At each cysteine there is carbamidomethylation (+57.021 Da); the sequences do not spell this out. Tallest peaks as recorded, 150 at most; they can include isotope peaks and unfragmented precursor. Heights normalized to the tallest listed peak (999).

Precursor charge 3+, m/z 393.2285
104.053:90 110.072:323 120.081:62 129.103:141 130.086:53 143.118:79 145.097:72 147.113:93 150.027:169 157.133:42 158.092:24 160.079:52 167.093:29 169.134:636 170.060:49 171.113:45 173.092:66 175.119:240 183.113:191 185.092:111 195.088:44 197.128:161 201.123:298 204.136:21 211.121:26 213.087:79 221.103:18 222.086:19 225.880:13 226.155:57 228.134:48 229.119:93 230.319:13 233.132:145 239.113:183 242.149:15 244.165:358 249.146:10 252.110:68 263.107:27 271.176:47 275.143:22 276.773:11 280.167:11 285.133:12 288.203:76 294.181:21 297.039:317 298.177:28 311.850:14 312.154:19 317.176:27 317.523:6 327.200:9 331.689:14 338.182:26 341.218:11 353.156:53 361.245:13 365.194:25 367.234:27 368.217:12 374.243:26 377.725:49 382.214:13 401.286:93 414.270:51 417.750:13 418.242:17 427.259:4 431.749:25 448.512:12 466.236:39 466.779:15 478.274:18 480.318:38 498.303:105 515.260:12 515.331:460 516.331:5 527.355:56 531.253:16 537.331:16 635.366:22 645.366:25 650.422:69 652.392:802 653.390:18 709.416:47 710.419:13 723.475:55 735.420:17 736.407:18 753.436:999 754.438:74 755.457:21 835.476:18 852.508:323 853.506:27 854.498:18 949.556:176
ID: IDPVTHNLIR
Est. probability: 0.99
Alternatives: none
Theoretical neutral mass: 1176.6615 Da
Matched intensity: 65%
Precursor neutral mass: 1176.664 Da
Annotated peaks:
m/z 753.436: y(6)
m/z 652.392: y(5)
m/z 169.134: int PV-CO
m/z 515.331: y(4)
m/z 852.508: y(7)
m/z 110.072: imm H
m/z 201.123: a(2)
m/z 175.119: y(1)
m/z 239.113: int TH
m/z 949.556: y(8)
m/z 197.128: int PV
m/z 185.092: int DP-CO
m/z 498.303: y(4)-NH3
m/z 401.286: y(3)
m/z 229.119: b(2)
m/z 213.087: int DP
m/z 288.203: y(2)
m/z 754.438: y(6)+i
m/z 252.110: int HN
m/z 353.156: int THN
m/z 228.134: int NL
m/z 271.176: y(2)-NH3
m/z 298.177: a(3)
m/z 853.506: y(7)+i
m/z 211.121: int TH-CO
m/z 338.182: int VTH
m/z 365.194: int HNL
m/z 158.092: y(1)-NH3
m/z 635.366: y(5)-NH3
m/z 312.154: int DPV
m/z 221.103: int TH-H2O
m/z 736.407: y(6)-NH3
m/z 653.390: y(5)+i
m/z 835.476: y(7)-NH3
m/z 418.242: y(7)-NH3²⁺
m/z 735.420: y(6)-H2O
m/z 417.750: y(7)-H2O²⁺
m/z 368.217: y(6)-H2O²⁺
m/z 341.218: int NLI
m/z 516.331: y(4)+i

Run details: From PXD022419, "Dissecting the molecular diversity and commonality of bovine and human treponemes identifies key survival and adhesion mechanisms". Conditions of this sample: organism: Treponema pedis; material: cell pellet. The peptides result from digestion with trypsin. Acquisition instrument: Q Exactive.